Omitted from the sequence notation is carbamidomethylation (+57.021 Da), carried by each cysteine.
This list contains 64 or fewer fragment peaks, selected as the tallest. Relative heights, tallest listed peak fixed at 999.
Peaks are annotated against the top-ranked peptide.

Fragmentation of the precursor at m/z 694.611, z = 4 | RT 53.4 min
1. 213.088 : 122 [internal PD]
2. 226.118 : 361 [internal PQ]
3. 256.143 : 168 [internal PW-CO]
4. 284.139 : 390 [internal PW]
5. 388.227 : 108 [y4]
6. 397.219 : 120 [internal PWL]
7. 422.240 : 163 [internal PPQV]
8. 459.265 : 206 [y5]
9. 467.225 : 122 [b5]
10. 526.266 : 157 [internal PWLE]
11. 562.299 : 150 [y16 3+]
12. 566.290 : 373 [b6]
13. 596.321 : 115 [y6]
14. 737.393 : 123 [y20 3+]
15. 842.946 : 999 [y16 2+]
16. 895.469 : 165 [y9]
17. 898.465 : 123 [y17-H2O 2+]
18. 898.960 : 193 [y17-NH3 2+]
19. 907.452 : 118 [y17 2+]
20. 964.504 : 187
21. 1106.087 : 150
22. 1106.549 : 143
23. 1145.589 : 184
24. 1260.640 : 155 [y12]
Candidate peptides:
#1 SGPPQVPWLEPDIVDHLDALHAGGVR 0.90
Mods: none
Calculated mass: 2774.4140 Da
Intensity explained: 87%
Bond coverage: 9 of 25
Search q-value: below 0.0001
Protein match: Coproporphyrin III ferrochelatase (hemH, A0A9R0NZJ9)
Residues: 227-252
Species: Amycolatopsis mediterranei
Stretches of unproven order: S1-Q5, P7-L9, P11-V14, D15-L17, D18-L20, G23-R26

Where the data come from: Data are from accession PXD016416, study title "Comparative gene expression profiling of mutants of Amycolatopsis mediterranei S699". The specimen is from Amycolatopsis mediterranei S699. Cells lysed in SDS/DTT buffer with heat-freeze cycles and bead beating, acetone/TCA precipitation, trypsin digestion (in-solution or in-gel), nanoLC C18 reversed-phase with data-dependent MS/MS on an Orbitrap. Recorded for this sample: material: cells. Proteolysis was carried out with trypsin. The instrument in this experiment was Q Exactive.